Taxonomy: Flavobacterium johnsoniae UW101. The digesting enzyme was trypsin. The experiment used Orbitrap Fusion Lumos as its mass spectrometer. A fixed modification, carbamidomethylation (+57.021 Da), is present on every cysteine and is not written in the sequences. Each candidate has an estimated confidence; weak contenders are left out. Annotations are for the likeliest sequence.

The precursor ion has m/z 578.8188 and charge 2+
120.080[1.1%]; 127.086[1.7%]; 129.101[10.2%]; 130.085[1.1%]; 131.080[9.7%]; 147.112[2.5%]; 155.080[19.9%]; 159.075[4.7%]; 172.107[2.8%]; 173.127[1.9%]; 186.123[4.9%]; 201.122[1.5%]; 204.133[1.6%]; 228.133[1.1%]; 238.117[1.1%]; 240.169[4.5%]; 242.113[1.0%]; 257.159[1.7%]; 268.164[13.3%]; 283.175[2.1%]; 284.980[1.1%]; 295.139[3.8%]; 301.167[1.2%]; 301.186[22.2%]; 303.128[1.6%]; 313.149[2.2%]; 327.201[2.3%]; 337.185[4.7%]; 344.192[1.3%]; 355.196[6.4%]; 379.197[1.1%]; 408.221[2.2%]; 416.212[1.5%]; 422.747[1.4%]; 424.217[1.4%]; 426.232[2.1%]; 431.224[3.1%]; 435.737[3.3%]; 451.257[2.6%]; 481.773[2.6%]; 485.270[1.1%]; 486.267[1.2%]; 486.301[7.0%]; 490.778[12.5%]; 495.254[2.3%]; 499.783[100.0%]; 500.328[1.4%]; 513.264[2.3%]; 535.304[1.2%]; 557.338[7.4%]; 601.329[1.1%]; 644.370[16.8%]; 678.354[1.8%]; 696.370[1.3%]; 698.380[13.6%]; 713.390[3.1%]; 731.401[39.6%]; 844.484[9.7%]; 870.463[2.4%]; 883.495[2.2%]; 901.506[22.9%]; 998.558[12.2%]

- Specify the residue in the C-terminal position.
  Residue: lysine (K).

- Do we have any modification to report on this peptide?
  The answer is no.

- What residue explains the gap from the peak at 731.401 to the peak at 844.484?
  Peak-to-peak difference 113.083; matches leucine or isoleucine (L/I), residue mass 113.084.

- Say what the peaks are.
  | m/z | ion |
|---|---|
| 147.112 | y1 +K |
| 204.133 | y2 +G |
| 301.186 | y3 +P |
| 486.301 | y5 +GK |
| 557.338 | y6 +A |
| 644.370 | y7 +S |
| 731.401 | y8 +S |
| 844.484 | y9 +L |
| 422.747 | y9^2+ |
| 901.506 | y10 +G |
| 451.257 | y10^2+ |
| 998.558 | y11 +P |
| 499.783 | y11^2+ |
| 535.304 | y12^2+ +A |
| 159.075 | b2 +SA |
| 313.149 | b4 +PG |
| 426.232 | b5 +L |
| 513.264 | b6 +S |
| 129.101 | y1-H2O |
| 130.085 | y1-NH3 |
| 186.123 | y2-H2O |
| 283.175 | y3-H2O |
| 713.390 | y8-H2O |
| 883.495 | y10-H2O |
| 490.778 | y11-H2O^2+ |
| 238.117 | b3-H2O |
| 295.139 | b4-H2O |
| 408.221 | b5-H2O |
| 495.254 | b6-H2O |
| 131.080 | a2 |
| 228.133 | a3 |
| 485.270 | a6 |
| 127.086 | internal PG-CO |
| 155.080 | internal PG |
| 173.127 | internal LS-CO |
| 201.122 | internal LS |
| 257.159 | internal AGK |
| 268.164 | internal PGL |
| 303.128 | internal SSAG |
| 344.192 | internal SAGK |
| 355.196 | internal PGLS |

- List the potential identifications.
  #1 SAPGLSSAGKPGK 99%

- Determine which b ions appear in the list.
  b2, b4, b5 and b6.

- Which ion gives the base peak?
  The m/z 499.783 peak is y11^2+, meaning the last 11 residues (PGLSSAGKPGK), charge 2+.